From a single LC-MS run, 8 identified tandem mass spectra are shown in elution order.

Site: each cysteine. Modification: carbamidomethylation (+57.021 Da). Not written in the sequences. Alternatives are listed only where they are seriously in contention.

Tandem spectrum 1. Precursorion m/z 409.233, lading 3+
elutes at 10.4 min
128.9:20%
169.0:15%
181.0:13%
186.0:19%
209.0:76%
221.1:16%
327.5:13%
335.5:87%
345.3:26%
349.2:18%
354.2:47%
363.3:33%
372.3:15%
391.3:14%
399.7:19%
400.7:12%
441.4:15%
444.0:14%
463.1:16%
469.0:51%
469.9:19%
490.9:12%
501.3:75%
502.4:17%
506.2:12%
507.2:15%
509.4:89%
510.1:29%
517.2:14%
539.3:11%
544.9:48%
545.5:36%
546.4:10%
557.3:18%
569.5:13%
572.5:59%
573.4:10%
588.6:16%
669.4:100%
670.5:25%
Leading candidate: HAYGKPAGVVAR
Conf.: high, 99%
Monoisotopic mass: 1224.6727 Da
Explained peaks:
209.0 → b2
335.5 → y7²⁺
345.3 → y3
354.2 → b3-H2O or b7-H2O²⁺
363.3 → b7²⁺
372.3 → b3
399.7 → y8²⁺
441.4 → b9²⁺
490.9 → b10²⁺
501.3 → y5
502.4 → y5+i
509.4 → y10²⁺
539.3 → b5-H2O
544.9 → y11²⁺
557.3 → b5
572.5 → y6
573.4 → y6+i
669.4 → y7
670.5 → y7+i

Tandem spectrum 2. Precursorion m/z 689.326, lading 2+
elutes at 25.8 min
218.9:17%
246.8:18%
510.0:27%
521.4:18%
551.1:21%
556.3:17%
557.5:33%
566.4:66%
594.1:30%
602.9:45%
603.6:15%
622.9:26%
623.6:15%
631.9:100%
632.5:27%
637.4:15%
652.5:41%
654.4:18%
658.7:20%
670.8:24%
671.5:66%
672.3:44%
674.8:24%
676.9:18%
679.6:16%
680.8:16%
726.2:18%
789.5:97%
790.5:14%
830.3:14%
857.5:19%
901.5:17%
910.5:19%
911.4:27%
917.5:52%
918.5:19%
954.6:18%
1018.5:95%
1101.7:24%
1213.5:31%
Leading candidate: DMLTQHMTSSVK
Conf.: fairly high, 90%
Monoisotopic mass: 1376.6428 Da
Explained peaks:
510.0 → y9²⁺
521.4 → y5
557.5 → y10-H2O²⁺
566.4 → y10²⁺
622.9 → y11-H2O²⁺
631.9 → y11²⁺
652.5 → y6
789.5 → y7
790.5 → y7+i
857.5 → b7
917.5 → y8
918.5 → y8+i
1018.5 → y9

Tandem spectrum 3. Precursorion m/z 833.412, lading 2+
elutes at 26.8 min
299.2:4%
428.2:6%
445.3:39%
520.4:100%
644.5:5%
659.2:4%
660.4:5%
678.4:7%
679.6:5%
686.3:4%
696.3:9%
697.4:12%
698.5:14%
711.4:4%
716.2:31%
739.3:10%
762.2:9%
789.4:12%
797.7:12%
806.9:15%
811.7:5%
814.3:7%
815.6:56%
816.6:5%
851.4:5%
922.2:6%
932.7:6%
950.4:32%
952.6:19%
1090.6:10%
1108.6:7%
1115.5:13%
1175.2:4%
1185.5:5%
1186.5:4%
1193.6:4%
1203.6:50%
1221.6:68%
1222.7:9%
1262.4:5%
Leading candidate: STGGTFYHVGTIPNSK
Conf.: high, 99%
Monoisotopic mass: 1664.8158 Da
Explained peaks:
428.2 → y4-NH3
445.3 → y4
659.2 → y6
686.3 → a7
696.3 → b7-H2O
698.5 → y7-H2O
716.2 → y7
739.3 → y14²⁺
815.6 → y8
816.6 → y8+i
851.4 → b8
950.4 → b9
952.6 → y9
1090.6 → b11-H2O
1108.6 → b11
1115.5 → y10
1193.6 → a12
1203.6 → b12-H2O
1221.6 → b12
1222.7 → b12+i

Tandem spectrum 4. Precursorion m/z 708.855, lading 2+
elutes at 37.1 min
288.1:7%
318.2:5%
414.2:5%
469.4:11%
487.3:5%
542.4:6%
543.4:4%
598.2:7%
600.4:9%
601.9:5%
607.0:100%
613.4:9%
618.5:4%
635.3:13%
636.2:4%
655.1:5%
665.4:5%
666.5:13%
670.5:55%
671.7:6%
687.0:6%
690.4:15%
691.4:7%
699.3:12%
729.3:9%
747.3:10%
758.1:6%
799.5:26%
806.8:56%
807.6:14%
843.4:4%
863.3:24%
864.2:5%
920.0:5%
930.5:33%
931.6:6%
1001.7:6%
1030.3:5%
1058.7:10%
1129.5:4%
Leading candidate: FGPGGAMEGPEVIR
Conf.: high, 99%
Monoisotopic mass: 1415.6867 Da
Explained peaks:
469.4 → b6-H2O
487.3 → b6
600.4 → b7-H2O
607.0 → y12²⁺
613.4 → y5
618.5 → b7
635.3 → y13²⁺
670.5 → y6
671.7 → y6+i
729.3 → b8-H2O
747.3 → b8
799.5 → y7
930.5 → y8
931.6 → y8+i
1001.7 → y9
1058.7 → y10
1129.5 → b12

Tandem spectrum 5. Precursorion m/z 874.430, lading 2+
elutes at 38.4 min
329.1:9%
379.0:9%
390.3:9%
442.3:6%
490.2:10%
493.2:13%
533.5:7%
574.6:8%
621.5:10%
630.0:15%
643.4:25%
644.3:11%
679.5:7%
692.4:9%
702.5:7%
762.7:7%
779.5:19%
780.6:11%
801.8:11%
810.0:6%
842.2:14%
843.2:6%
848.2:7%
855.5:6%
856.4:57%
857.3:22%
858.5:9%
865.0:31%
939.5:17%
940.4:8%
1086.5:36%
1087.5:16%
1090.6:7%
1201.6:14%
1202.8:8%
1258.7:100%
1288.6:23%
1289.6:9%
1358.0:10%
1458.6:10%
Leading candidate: SMGDVPASTTVQALSAGR
Conf.: fairly high, 90%
Monoisotopic mass: 1746.8570 Da
Explained peaks:
390.3 → y4
490.2 → b5
574.6 → y6
630.0 → y13²⁺
679.5 → y14²⁺
702.5 → y7
801.8 → y8
865.0 → parent-H2O²⁺
1090.6 → y11
1258.7 → y13
1358.0 → y14

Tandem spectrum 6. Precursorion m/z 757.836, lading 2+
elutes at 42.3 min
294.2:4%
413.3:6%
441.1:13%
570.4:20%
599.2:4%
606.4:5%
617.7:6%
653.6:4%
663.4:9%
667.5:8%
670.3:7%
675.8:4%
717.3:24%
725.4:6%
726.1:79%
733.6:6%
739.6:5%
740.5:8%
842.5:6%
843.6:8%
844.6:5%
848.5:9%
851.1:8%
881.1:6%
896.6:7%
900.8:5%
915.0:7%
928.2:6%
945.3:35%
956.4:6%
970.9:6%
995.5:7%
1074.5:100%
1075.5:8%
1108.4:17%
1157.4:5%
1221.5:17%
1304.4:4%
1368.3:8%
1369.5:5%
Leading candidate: (ac)-M(ox)NHPEYDYLFK
Conf.: high, 99%
Monoisotopic mass: 1513.6548 Da
Explained peaks:
294.2 → y2
441.1 → b3
570.4 → y4
606.4 → y9²⁺
663.4 → y10²⁺
848.5 → y6
945.3 → b7
1074.5 → y8
1075.5 → y8+i
1108.4 → b8
1221.5 → b9

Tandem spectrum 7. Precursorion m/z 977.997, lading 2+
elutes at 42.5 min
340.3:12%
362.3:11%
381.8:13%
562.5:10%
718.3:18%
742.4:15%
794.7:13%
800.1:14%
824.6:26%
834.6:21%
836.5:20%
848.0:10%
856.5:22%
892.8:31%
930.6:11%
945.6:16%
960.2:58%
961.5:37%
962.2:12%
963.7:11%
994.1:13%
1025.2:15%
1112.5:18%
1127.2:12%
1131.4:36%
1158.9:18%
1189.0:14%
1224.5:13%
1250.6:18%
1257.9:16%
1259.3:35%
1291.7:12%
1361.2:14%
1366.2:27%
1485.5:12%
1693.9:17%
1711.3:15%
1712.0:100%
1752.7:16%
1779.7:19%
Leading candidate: DATEAFDMLHKPEIIPK
Conf.: fairly high, 90%
Monoisotopic mass: 1953.9870 Da
Explained peaks:
340.3 → y3-NH3
800.1 → b14²⁺
824.6 → y7
834.6 → y14²⁺
856.5 → b15²⁺
961.5 → y8
994.1 → b9
1131.4 → b10
1259.3 → b11
1485.5 → b13
1693.9 → b15-H2O
1712.0 → b15

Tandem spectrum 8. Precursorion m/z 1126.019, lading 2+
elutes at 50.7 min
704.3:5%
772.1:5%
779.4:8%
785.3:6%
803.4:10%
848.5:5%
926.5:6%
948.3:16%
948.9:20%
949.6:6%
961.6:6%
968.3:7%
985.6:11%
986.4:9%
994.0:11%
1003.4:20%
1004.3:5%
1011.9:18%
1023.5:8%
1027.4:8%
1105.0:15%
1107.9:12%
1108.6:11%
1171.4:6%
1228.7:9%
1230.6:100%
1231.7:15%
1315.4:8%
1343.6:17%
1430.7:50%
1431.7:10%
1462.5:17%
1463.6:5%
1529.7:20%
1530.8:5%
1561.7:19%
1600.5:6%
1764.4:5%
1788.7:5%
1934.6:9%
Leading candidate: DLYANIVM(ox)SGGSTM(ox)YEGLAAR
Conf.: high, 99%
Monoisotopic mass: 2250.0297 Da
Explained peaks:
779.4 → y7
926.5 → y8
1011.9 → y19²⁺
1023.5 → b9
1027.4 → y9
1171.4 → y11
1228.7 → y12
1315.4 → y13
1462.5 → y14
1463.6 → y14+i
1561.7 → y15
1788.7 → y17
1934.6 → b18

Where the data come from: The study examines how salt (NaCl) concentration in the growth medium affects squalene metabolism in the thraustochytrid Thraustochytrium sp. ATCC 26185. Cells grown at 0 and 5 g/L NaCl were harvested at the point of highest specific squalene productivity and compared by fractionated proteomics. Sample details: organism: Thraustochytrium sp; strain: ATCC 26185; material: cells; treatment: NaCl 0 g/L. The enzyme used for digestion was trypsin. Fragmentation used: CID. Expect fragment mass errors of up to 0.5 m/z.